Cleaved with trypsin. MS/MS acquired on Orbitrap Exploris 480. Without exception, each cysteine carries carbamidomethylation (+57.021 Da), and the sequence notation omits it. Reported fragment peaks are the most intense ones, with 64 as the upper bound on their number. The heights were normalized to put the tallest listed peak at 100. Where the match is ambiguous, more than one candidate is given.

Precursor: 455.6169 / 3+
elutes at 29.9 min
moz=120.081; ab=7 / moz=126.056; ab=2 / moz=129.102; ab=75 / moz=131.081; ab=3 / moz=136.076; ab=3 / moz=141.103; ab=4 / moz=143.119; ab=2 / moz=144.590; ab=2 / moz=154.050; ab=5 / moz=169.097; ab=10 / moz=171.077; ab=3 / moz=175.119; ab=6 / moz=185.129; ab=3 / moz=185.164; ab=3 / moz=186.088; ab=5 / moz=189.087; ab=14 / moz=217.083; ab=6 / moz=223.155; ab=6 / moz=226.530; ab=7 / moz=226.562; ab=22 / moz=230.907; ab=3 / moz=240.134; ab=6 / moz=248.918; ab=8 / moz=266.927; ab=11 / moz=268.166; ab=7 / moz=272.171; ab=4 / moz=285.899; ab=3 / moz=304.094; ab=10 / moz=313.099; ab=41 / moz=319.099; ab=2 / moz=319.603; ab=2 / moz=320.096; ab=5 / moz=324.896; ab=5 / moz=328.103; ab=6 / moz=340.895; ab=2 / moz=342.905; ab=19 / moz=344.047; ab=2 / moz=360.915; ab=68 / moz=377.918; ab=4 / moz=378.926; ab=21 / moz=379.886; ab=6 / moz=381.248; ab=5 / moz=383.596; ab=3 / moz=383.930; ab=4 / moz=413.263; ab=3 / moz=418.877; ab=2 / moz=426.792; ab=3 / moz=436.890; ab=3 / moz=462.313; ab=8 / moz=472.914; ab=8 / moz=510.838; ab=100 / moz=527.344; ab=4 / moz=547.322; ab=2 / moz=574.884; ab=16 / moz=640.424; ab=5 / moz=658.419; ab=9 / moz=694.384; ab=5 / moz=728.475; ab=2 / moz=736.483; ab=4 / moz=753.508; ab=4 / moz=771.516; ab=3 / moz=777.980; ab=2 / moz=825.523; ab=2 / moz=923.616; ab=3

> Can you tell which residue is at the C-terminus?
Residue: arginine (R).

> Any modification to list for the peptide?
Modifications to report: none.

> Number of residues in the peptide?
The peptide has 12 residues.

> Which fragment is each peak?
175.12 = y1 +R, 272.17 = y2 +P, 527.34 = y4 +VR, 640.42 = y5 +I, 753.51 = y6 +L, 426.79 = y7^2 +V, 923.62 = y8 +A, 462.31 = y8^2, 510.84 = y9^2 +P, 340.90 = y9^3, 574.88 = y10^2 +K, 217.08 = b2 +SE, 736.48 = y6-17, 189.09 = a2, 268.17 = internal PAV, 381.25 = internal PAVL

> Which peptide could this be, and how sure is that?
SEKPAVLIVRPR 99%